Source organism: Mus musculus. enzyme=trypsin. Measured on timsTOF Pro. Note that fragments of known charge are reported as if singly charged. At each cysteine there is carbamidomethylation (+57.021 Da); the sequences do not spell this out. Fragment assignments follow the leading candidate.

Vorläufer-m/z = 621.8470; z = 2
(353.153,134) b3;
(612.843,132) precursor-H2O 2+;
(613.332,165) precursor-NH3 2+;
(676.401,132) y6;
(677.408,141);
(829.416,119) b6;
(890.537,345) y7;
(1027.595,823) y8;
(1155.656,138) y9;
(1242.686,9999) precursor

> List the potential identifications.
#1 SQHK[hydroxyisobutyryl]YVIGPK - 90%

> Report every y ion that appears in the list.
y6, y7, y8 and y9.

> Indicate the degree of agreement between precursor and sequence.
The calculated m/z comes out at 621.8457, for an error of +2.1 ppm.

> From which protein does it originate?
Vigilin (Hdlbp, Q8VDJ3), residues 305 to 314.